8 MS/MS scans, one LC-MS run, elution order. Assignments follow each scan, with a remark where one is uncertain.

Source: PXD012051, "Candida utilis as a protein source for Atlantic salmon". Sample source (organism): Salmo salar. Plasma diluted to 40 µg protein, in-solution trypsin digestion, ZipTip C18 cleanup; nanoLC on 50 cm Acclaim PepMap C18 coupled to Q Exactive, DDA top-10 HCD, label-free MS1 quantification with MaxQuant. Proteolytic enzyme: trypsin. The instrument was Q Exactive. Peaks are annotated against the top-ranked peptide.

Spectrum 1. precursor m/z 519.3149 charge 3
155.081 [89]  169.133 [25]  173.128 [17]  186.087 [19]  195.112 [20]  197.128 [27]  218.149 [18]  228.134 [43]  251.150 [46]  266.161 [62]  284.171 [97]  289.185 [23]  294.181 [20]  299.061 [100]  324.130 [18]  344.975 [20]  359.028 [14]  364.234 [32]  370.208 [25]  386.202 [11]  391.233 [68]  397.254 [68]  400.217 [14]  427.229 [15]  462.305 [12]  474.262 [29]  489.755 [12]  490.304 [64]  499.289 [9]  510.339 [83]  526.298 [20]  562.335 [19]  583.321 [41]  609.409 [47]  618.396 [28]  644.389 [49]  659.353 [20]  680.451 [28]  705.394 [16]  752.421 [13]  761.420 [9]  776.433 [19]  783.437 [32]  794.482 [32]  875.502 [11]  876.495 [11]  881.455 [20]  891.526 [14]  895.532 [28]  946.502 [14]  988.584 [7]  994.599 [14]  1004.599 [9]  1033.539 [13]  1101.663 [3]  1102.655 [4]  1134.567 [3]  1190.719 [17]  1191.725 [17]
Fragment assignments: 284.17: y2, 510.34: y4, 391.23: int(PPPV), 397.25: y3, 490.30: int(PPPVV), 266.16: y2-H2O, 644.39: y12 2+, 609.41: y5, 251.15: b2-H2O, 794.48: y7, 364.23: int(IIH), 474.26: b9 2+, 680.45: y6, 895.53: y8, 294.18: int(PPV), 562.34: b5, 1191.73: y11 M+1, 1190.72: y11, 994.60: y9, 876.50: b8, 386.20: int(VTNA)
Putative IDs:
* (carb)-KPPPVVTNAVIIHK - 0.85
* anything else - 0.15

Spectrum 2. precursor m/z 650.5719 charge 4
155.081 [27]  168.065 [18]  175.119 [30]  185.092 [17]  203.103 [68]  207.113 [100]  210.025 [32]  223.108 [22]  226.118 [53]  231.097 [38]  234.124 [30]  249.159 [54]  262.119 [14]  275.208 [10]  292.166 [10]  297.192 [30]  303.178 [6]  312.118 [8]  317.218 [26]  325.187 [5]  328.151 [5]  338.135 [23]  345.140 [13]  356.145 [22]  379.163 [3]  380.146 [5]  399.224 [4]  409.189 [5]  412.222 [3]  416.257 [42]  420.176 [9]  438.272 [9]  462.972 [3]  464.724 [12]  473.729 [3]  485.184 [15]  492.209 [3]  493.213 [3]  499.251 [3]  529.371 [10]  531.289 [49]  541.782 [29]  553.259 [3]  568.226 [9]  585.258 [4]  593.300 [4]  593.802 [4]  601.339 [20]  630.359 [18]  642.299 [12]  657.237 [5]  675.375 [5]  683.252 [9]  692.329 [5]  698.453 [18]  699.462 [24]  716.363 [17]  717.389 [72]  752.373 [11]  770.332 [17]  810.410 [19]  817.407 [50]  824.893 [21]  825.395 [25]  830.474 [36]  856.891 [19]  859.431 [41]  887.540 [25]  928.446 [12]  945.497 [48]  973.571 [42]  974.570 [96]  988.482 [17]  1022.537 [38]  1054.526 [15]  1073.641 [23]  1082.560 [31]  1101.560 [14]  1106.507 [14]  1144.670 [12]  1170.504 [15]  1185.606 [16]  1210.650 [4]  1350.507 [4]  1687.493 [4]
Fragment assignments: 717.39: y6, 203.10: a2, 531.29: y4, 945.50: y8, 416.26: y3, 859.43: y14 2+, 231.10: b2, 830.47: y7, 1082.56: y9, 175.12: y1, 541.78: y9 2+, 630.36: y5, 345.14: b3, 303.18: y2, 409.19: int(NFF), 1210.65: y10, 379.16: int(NTY), 492.21: b4
Putative IDs:
* TENFFNKENTYKHDISVDIQR isolated at M+1 - 0.90
* TENFFN(deam)KENTYKHDISVDIQR - 0.05
Deamidation and a 13C precursor both add about 1 Da.

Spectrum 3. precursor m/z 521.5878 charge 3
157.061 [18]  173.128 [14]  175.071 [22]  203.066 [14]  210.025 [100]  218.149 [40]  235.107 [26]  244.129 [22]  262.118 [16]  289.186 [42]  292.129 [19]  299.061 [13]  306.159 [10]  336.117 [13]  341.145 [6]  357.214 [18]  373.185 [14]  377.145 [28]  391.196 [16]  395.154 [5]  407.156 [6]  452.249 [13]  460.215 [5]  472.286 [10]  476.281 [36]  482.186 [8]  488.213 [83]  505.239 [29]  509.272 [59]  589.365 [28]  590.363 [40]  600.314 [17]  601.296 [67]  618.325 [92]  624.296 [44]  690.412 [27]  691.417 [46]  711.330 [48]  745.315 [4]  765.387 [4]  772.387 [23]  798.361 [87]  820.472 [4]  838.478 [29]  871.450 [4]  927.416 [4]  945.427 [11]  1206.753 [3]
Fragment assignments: 618.33: b5, 798.36: y8, 488.21: b4-NH3, 601.30: b5-NH3, 509.27: y5, 711.33: y7, 624.30: y6, 289.19: y3, 218.15: y2, 505.24: b4, 377.15: int(DFN), 235.11: int(FS), 244.13: b2, 175.07: int(SS), 292.13: int(GYA), 157.06: int(SS-H2O), 600.31: b5-H2O, 262.12: int(FN), 391.20: b3, 373.19: b3-H2O, 203.07: int(SD), 452.25: y4, 336.12: int(DGY), 945.43: y9, 407.16: int(DGYA), 927.42: y9-H2O, 765.39: b6
Putative IDs:
* KDFNLFSSDGYAAK - 0.99

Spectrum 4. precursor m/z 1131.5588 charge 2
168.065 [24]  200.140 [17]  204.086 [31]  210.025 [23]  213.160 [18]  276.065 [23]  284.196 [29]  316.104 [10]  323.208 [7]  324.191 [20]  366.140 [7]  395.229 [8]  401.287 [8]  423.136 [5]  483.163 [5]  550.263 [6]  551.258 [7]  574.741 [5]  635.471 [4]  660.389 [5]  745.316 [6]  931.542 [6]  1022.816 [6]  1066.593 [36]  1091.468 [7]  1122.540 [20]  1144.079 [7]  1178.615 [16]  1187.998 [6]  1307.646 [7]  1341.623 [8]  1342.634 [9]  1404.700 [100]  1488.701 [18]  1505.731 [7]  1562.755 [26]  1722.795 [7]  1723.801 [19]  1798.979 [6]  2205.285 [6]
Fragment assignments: 1404.70: y12, 284.20: int(VLA), 1562.76: y14, 1122.54: precursor-H2O 2+, 324.19: b3-NH3, 1488.70: y13-NH3, 213.16: int(VL), 200.14: a2, 1178.62: y10, 395.23: b4-NH3, 401.29: y3, 1722.80: y15, 1505.73: y13, 323.21: b3-H2O, 1307.65: y11, 931.54: y8, 660.39: y5
Putative IDs:
* QVLAQC(cam)GTPEC(cam)SSAIMQILR - 0.90

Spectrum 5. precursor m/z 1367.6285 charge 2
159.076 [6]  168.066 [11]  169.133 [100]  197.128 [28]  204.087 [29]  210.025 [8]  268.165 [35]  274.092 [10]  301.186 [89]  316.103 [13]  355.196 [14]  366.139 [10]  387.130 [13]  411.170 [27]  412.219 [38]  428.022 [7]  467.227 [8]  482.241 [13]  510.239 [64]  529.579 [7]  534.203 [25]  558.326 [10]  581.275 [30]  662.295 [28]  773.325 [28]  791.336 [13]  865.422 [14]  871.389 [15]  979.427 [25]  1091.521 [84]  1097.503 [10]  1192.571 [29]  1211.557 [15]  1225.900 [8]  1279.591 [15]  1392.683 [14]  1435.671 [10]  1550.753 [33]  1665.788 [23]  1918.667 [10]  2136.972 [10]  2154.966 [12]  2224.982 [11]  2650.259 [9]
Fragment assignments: 169.13: int(PV-CO), 301.19: y3, 1091.52: y9, 510.24: b5, 412.22: y4-H2O, 268.17: int(GIP), 1550.75: y14, 581.28: b6, 1192.57: y10, 662.30: int(PEC(cam)FK), 197.13: int(PV), 411.17: b4, 534.20: int(PEC(cam)F), 1665.79: y15, 1279.59: y11, 355.20: int(KEP), 865.42: y7, 1392.68: y12, 387.13: int(PEC(cam)), 791.34: int(PEC(cam)FKE), 482.24: a5, 558.33: y5, 2136.97: y19-NH3, 159.08: int(AS)
Putative IDs:
* C(pyrocam)GIPVASQC(cam)IDGTLSTPEC(cam)FKEPGK - 0.70
* anything else - 0.30

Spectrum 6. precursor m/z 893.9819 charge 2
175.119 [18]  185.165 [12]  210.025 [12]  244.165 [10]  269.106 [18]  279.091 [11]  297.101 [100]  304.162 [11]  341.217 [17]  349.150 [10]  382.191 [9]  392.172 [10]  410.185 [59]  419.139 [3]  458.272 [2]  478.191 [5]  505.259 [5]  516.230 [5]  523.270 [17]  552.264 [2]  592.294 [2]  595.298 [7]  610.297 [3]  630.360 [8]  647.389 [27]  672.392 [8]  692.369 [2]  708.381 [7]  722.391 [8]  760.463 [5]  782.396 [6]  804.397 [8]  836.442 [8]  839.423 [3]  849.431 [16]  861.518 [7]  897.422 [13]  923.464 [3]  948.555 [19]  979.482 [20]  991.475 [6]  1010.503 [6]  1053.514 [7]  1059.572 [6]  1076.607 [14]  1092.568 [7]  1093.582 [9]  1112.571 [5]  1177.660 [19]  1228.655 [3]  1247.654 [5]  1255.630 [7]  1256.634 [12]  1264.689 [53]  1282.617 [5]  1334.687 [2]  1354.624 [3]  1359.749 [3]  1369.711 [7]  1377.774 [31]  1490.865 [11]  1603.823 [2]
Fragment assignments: 297.10: b2, 410.19: b3, 1264.69: y11, 1377.77: y12, 647.39: y5, 1177.66: y10, 948.56: y8, 175.12: y1, 269.11: a2, 523.27: b4, 1076.61: y9, 279.09: b2-H2O, 1490.87: y13, 392.17: b3-H2O, 382.19: a3, 630.36: y5-NH3, 861.52: y7, 1059.57: y9-NH3, 760.46: y6, 505.26: b4-H2O, 1247.65: y11-NH3, 610.30: b5, 1359.75: y12-H2O, 592.29: b5-H2O
Putative IDs:
* (fo)-MHLLSTQSTIPYVLR - 0.85
* anything else - 0.15

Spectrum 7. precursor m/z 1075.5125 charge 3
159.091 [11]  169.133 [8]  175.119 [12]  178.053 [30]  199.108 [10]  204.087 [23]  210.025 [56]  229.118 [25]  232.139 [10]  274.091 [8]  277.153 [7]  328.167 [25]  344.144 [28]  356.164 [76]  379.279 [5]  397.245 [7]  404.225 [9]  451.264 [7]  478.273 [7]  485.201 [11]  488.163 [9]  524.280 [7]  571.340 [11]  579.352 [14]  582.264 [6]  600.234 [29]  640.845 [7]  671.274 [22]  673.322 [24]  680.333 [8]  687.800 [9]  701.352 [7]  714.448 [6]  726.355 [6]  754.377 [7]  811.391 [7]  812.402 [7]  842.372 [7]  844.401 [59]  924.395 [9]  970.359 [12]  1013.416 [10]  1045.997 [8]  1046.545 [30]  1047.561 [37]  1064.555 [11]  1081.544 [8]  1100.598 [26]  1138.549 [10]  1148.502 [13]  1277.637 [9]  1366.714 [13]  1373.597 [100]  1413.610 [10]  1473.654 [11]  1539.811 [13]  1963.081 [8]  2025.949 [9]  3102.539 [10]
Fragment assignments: 1373.60: y13, 356.16: b3, 844.40: y8, 600.23: b5, 344.14: int(VED), 328.17: a3, 229.12: int(VE), 673.32: y6, 671.27: b6, 159.09: W immonium, 485.20: b4, 1013.42: b10, 404.23: y3, 1277.64: y24 2+, 451.26: int(HTIV), 811.39: b15-H2O 2+, 701.35: b13 2+
Putative IDs:
* C(pyrocam)LVEDAGDVAFIKHTIVPESTDGNGPDWAK - 0.40
* anything else - 0.60

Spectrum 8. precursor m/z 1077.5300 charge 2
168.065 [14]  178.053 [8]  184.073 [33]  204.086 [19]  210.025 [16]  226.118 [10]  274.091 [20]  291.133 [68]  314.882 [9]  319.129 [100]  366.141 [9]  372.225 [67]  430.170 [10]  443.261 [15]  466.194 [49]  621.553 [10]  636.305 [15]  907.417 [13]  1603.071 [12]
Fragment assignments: 319.13: b2, 291.13: a2, 372.23: y4, 466.19: b3, 443.26: y5, 636.31: b5, 907.42: y8, 430.17: int(QWD), 226.12: int(PAG)
Putative IDs:
* (+26)-EYFIGIQEIQWDYAPAGK - 0.40
* anything else - 0.60